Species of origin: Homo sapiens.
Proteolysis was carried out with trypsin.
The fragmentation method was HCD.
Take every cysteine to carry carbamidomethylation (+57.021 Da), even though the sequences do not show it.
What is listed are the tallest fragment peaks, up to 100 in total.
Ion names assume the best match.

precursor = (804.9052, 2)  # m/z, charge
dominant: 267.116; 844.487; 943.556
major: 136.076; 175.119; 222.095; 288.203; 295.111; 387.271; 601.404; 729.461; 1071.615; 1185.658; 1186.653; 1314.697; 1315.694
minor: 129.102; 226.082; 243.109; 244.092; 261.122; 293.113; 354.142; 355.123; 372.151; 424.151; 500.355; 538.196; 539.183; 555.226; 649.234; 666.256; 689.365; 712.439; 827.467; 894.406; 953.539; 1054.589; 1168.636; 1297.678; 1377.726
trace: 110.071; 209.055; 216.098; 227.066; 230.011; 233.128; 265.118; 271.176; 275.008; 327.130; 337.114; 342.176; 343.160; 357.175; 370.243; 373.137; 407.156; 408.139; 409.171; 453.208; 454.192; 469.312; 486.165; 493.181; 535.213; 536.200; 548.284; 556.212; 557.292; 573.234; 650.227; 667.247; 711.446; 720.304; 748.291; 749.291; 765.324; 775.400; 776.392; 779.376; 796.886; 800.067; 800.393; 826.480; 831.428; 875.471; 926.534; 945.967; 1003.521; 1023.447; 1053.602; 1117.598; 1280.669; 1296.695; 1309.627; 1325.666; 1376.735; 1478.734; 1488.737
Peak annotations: 175.119 y1 +R, 288.203 y2 +I, 387.271 y3 +V, 500.355 y4 +L, 601.404 y5 +T, 729.461 y6 +Q, 844.487 y7 +N(deam), 943.556 y8 +V, 1071.615 y9 +Q, 1185.658 y10 +N, 1314.697 y11 +E, 295.111 b2 +MY, 424.151 b3 +E, 538.196 b4 +N, 666.256 b5 +Q, 765.324 b6 +V, 271.176 y2-NH3, 370.243 y3-NH3, 711.446 y6-H2O, 712.439 y6-NH3, 826.480 y7-H2O, 827.467 y7-NH3, 926.534 y8-NH3, 1053.602 y9-H2O, 1054.589 y9-NH3, 1168.636 y10-NH3, 1296.695 y11-H2O, 1297.678 y11-NH3, 649.234 b5-NH3, 748.291 b6-NH3, 267.116 a2, 216.098 int. EN-CO, 226.082 int. EN-H2O, 243.109 int. NQ, 244.092 int. EN, 265.118 int. YE-CO, 293.113 int. YE, 342.176 int. NQV, 343.160 int. QVN(deam), 354.142 int. ENQ-H2O, 372.151 int. ENQ, 407.156 int. YEN, 535.213 int. YENQ, 136.076 immonium Y, 1186.653 y10 M+1, 1315.694 y11 M+1
Putative peptide: MYENQVN(deam)QTLVIR [99%]
Modified residues: deamidation on N7
Chemical formula: C69H113N19O23S
Monoisotopic mass: 1607.7977 Da
Precursor error: -1.2 ppm
Intensity explained: 80%
Bond coverage: 11 of 12
Source protein: Protocadherin alpha-10 (PCDHA10, Q9Y5I2)
Observed mass: 1607.796 Da
Residues the ladder does not order: M1-Y2